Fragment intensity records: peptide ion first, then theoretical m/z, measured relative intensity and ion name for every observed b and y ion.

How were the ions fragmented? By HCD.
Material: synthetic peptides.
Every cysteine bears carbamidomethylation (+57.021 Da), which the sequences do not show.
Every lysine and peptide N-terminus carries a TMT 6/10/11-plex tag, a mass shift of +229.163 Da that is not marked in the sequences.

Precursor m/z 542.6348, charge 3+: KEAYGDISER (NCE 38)
    175.119, 490 <y(1)>
    294.218, 70 <b(1)(2+)>
    304.162, 20 <y(2)>
    358.739, 270 <b(2)(2+)>
    391.194, 30 <y(3)>
    394.258, 160 <b(3)(2+)>
    475.789, 90 <b(4)(2+)>
    504.278, 400 <y(4)>
    561.813, 999 <b(6)(2+)>
    618.355, 100 <b(7)(2+)>
    661.871, 110 <b(8)(2+)>
    676.326, 50 <y(6)>
    726.393, 80 <b(9)(2+)>
    839.389, 40 <y(7)>
    910.427, 40 <y(8)>
    1039.469, 20 <y(9)>

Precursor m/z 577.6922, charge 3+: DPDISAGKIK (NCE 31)
    345.197, 849 <b(1)>
    376.276, 200 <y(1)>
    423.812, 30 <y(3)(2+)>
    452.323, 90 <y(4)(2+)>
    487.842, 90 <y(5)(2+)>
    489.360, 60 <y(2)>
    531.358, 120 <y(6)(2+)>
    557.277, 480 <b(3)>
    587.900, 999 <y(7)(2+)>
    621.858, 120 <b(8)(2+)>
    645.413, 20 <y(8)(2+)>
    670.361, 30 <b(4)>
    678.400, 80 <b(9)(2+)>
    693.940, 959 <y(9)(2+)>
    757.393, 20 <b(5)>
    828.430, 30 <b(6)>

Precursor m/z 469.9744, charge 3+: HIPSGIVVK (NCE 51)
    184.118, 10 <b(1)(2+)>
    240.660, 10 <b(2)(2+)>
    367.229, 999 <b(1)>
    376.276, 340 <y(1)>
    475.344, 240 <y(2)>
    480.313, 410 <b(2)>
    574.413, 70 <y(3)>
    664.398, 30 <b(4)>
    721.419, 30 <b(5)>

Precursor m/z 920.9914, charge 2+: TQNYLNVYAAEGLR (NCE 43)
    175.119, 999 <y(1)>
    288.203, 70 <y(2)>
    331.218, 599 <b(1)>
    345.224, 809 <y(3)>
    459.276, 480 <b(2)>
    474.267, 70 <y(4)>
    573.319, 879 <b(3)>
    736.383, 579 <b(4)>
    779.405, 160 <y(7)>
    849.467, 300 <b(5)>
    878.473, 100 <y(8)>
    963.510, 529 <b(6)>
    992.516, 110 <y(9)>
    1062.578, 140 <b(7)>
    1105.600, 80 <y(10)>
    1225.641, 30 <b(8)>
    1268.663, 40 <y(11)>
    1382.706, 20 <y(12)>
    1510.765, 20 <y(13)>

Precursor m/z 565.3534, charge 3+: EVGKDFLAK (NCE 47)
    359.213, 999 <b(1)>
    376.276, 569 <y(1)>
    436.784, 40 <b(4)(2+)>
    447.313, 569 <y(2)>
    458.281, 280 <b(2)>
    494.297, 789 <b(5)(2+)>
    515.303, 130 <b(3)>
    560.397, 220 <y(3)>
    567.832, 160 <b(6)(2+)>
    618.889, 70 <y(7)(2+)>
    624.374, 90 <b(7)(2+)>
    659.892, 20 <b(8)(2+)>
    668.424, 60 <y(8)(2+)>
    707.465, 270 <y(4)>
    822.492, 100 <y(5)>
    987.588, 60 <b(5)>
    1134.656, 20 <b(6)>

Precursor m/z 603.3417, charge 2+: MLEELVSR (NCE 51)
    175.119, 714 <y(1)>
    262.151, 173 <y(2)>
    361.211, 751 <b(1)>
    474.295, 631 <b(2)>
    603.337, 999 <b(3)>
    732.380, 593 <b(4)>
    845.464, 68 <b(5)>

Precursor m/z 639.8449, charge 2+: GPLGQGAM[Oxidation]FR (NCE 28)
    175.119, 989 <y(1)>
    287.192, 999 <b(1)>
    322.187, 240 <y(2)>
    496.753, 170 <y(9)(2+)>
    497.328, 440 <b(3)>
    554.350, 260 <b(4)>
    682.409, 460 <b(5)>
    739.430, 310 <b(6)>
    810.467, 549 <b(7)>
    957.503, 360 <b(8)>
    992.498, 390 <y(9)>
    1104.571, 230 <b(9)>

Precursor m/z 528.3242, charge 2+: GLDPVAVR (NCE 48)
    175.119, 879 <y(1)>
    274.187, 90 <y(2)>
    287.192, 430 <b(1)>
    345.224, 50 <y(3)>
    400.276, 290 <b(2)>
    515.303, 999 <b(3)>
    541.346, 410 <y(5)>
    612.355, 130 <b(4)>
    711.424, 30 <b(5)>

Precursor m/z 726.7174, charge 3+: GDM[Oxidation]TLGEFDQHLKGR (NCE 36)
    175.119, 125 <y(1)>
    232.140, 94 <y(2)>
    287.192, 62 <b(1)>
    351.745, 31 <y(4)(2+)>
    402.219, 312 <b(2)>
    420.274, 125 <y(5)(2+)>
    484.304, 999 <y(6)(2+)>
    541.817, 62 <y(7)(2+)>
    589.398, 94 <y(3)>
    615.351, 219 <y(8)(2+)>
    650.302, 31 <b(4)>
    702.482, 94 <y(4)>
    708.383, 94 <y(10)(2+)>
    763.386, 62 <b(5)>
    764.925, 312 <y(11)(2+)>
    815.449, 94 <y(12)(2+)>
    839.541, 62 <y(5)>
    949.450, 62 <b(7)>
    967.600, 94 <y(6)>
    1002.517, 31 <b(14)(2+)>
    1082.627, 31 <y(7)>
    1211.545, 62 <b(9)>
    1229.695, 31 <y(8)>
    1415.759, 62 <y(10)>